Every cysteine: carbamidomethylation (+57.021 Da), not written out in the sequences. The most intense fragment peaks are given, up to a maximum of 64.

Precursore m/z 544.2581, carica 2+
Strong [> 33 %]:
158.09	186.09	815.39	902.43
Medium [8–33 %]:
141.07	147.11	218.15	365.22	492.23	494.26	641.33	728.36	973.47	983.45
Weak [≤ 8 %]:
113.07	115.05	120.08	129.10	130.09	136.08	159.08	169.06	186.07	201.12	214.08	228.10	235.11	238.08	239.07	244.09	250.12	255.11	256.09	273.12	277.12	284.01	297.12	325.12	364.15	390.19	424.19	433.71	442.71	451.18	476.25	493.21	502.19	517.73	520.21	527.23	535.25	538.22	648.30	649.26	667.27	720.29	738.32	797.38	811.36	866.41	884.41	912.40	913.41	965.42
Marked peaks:
m/z 120.08: Imm-F
m/z 129.10: y1-H2O
m/z 130.09: y1-NH3
m/z 141.07: int AS-H2O
m/z 147.11: y1
m/z 158.09: a2
m/z 159.08: int AS
m/z 169.06: b2-NH3
m/z 186.09: b2
m/z 201.12: y2-NH3
m/z 218.15: y2
m/z 235.11: int SF
m/z 255.11: b3-H2O
m/z 256.09: b3-NH3
m/z 273.12: b3
m/z 277.12: int FE
m/z 364.15: int SFE
m/z 365.22: y3
m/z 424.19: int FEF
m/z 442.71: y8-H2O++
m/z 451.18: int SSFE
m/z 476.25: y4-H2O
m/z 494.26: y4
m/z 535.25: prec-H2O++
m/z 641.33: y5
m/z 728.36: y6
m/z 797.38: y7-H2O
m/z 815.39: y7
m/z 884.41: y8-H2O
m/z 902.43: y8
m/z 973.47: y9
Best hit: NASSSFEFAK 99%
Modified residues: none
Elemental formula: C48H70N12O17
Calculated monoisotopic mass: 1086.4982 Da
Source protein: Intraflagellar transport protein 56 (IFT56, A0AVF1)
Species: Homo sapiens
Order taken from the database: none

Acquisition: Species of origin: Homo sapiens. The method of fragmentation was HCD.